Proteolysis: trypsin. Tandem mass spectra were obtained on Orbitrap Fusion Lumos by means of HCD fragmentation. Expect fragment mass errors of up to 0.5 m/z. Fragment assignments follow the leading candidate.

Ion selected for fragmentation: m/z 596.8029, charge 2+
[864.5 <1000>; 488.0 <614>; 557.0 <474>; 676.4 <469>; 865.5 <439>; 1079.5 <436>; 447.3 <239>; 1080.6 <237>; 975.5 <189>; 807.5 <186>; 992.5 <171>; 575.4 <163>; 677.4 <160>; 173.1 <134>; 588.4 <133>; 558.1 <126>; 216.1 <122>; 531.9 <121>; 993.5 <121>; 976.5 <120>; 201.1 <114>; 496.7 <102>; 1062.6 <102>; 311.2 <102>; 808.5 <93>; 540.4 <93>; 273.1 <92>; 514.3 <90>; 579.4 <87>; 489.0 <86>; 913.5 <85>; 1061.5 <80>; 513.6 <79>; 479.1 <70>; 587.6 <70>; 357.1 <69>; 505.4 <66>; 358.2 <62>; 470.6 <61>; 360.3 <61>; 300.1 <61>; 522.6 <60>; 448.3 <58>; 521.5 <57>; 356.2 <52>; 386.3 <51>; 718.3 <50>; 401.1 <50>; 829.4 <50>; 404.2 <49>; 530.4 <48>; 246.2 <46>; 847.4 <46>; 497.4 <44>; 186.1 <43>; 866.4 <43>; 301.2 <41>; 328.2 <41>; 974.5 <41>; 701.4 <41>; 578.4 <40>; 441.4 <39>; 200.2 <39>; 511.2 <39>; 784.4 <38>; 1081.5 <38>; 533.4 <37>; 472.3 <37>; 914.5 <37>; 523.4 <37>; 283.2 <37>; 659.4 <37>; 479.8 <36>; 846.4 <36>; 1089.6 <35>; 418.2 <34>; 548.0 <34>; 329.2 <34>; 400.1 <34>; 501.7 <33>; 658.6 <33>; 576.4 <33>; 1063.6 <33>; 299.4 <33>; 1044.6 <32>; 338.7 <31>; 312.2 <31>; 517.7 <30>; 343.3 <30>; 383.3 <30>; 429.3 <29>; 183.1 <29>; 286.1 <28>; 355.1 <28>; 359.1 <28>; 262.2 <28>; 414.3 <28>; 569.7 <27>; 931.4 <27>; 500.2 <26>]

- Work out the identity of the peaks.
  a2: 173.1
b2-H2O: 183.1
b2: 201.1
y2: 246.2
b3-H2O: 311.2
b3: 329.2
y3-NH3: 343.3
y3: 360.3
b4: 386.3
y4-H2O: 429.3
y4: 447.3
y4 iso1: 448.3
y9-H2O++: 488.0
b5-NH3: 500.2
y10++: 540.4
y5: 575.4
y5 iso1: 576.4
y6-NH3: 659.4
y6: 676.4
y6 iso1: 677.4
y7: 807.5
y7 iso1: 808.5
y8-H2O: 846.4
y8: 864.5
y8 iso1: 865.5
y9-H2O: 974.5
y9-NH3: 975.5
y9-NH3 iso1: 976.5
y9: 992.5
y9 iso1: 993.5
y10-H2O: 1061.5
y10-NH3: 1062.6
y10-NH3 iso1: 1063.6
y10: 1079.5
y10 iso1: 1080.6

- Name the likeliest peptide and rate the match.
  1. ISQGMTQSNVK [firm, 99%]

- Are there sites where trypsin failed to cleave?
  Missed cleavages: none.

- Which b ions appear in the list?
  b2, b3 and b4.